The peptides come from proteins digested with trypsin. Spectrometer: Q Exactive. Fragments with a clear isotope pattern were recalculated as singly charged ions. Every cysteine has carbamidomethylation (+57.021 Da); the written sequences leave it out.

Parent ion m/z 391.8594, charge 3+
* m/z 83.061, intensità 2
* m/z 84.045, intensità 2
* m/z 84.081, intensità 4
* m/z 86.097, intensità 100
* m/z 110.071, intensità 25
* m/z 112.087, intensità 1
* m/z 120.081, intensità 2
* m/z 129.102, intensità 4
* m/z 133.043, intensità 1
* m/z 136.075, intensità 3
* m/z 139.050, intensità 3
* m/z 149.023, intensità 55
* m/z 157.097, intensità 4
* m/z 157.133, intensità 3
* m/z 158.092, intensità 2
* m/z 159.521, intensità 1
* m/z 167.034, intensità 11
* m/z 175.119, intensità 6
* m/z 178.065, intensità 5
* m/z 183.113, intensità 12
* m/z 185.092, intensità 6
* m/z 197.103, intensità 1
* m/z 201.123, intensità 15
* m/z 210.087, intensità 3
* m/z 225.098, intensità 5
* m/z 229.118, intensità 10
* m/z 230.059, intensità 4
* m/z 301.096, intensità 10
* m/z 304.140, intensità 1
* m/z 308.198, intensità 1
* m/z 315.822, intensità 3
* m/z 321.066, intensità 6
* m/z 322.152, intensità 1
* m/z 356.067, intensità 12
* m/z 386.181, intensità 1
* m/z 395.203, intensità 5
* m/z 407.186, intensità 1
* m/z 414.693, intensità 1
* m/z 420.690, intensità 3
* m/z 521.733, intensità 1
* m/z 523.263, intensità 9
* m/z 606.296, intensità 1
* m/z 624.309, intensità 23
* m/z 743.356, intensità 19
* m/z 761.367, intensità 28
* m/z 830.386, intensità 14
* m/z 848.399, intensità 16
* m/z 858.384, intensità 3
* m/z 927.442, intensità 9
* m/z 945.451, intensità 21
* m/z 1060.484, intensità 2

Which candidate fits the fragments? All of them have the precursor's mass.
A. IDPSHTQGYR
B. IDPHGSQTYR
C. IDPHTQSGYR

Answer: A (IDPSHTQGYR).

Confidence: 99%
Fragment assignments: 84.045 = imm. Q-NH3, 86.097 = imm. L/I, 110.071 = imm. H, 112.087 = imm. R-NH3, 136.075 = imm. Y, 157.097 = internal PS-CO, 158.092 = y1-NH3, 175.119 = y1, 185.092 = internal PS, 197.103 = internal SH-CO, 201.123 = a2, 225.098 = internal SH, 229.118 = b2, 304.140 = internal PSH-H2O, 315.822 = y8³⁺, 322.152 = internal PSH, 386.181 = precursor-NH3³⁺, 395.203 = y3, 521.733 = y9-H2O²⁺, 523.263 = y4, 606.296 = y5-H2O, 624.309 = y5, 743.356 = y6-H2O, 761.367 = y6, 830.386 = y7-H2O, 848.399 = y7, 927.442 = y8-H2O, 945.451 = y8, 1060.484 = y9